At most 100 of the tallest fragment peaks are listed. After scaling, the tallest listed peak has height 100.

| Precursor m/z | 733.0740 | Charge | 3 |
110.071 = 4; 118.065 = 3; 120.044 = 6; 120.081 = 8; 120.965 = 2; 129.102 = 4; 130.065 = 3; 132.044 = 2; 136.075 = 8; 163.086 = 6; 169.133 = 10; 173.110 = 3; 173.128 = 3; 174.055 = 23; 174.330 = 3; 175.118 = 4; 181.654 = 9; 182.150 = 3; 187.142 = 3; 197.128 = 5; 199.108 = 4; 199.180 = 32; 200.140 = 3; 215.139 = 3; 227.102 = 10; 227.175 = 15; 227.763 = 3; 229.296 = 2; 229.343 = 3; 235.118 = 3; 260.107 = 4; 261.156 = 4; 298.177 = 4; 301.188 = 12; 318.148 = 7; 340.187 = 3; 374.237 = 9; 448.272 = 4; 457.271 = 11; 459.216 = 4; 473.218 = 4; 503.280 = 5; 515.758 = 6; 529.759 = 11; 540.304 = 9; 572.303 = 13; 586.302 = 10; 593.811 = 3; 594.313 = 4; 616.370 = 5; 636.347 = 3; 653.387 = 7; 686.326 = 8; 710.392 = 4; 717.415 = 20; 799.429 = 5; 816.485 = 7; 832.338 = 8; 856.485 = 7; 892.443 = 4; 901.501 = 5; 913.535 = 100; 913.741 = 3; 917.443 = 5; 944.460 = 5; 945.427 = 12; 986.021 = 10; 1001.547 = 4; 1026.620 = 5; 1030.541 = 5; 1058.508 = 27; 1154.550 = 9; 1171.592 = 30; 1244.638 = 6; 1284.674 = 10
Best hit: LIMQYASHNLIPVTLELGGK
Confidence in the match: 99%
PTMs: none | Formula: C100H165N25O28S | Precursor error: +1.1 ppm | Explained intensity: 60% | Bond coverage: 11 of 19 | Neutral mass: 2196.200 Da | Order not fixed by the main ion series: M3-H8, G18-K20
Ions assigned: Imm-H = 110.07, y1-H2O = 129.10, Imm-Y = 136.08, internal PV-CO = 169.13, internal PV = 197.13, a2 = 199.18, internal TL = 215.14, b2 = 227.18, internal MQ = 260.11, y3 = 261.16, internal PVT = 298.18, y4 = 374.24, y9-H2O++ = 448.27, y9++ = 457.27, y5 = 503.28, b9++ = 529.76, internal PVTLE = 540.30, b10++ = 586.30, y6 = 616.37, internal PVTLEL = 653.39, y7 = 717.42, y8 = 816.49, y9 = 913.54, b8 = 944.46, y18++ = 986.02, y10 = 1026.62, b9 = 1058.51, b10 = 1171.59, b11 = 1284.67

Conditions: Sample from Mycobacterium tuberculosis H37Rv. Peptides were generated by digestion with trypsin. The spectra were recorded on Orbitrap Eclipse.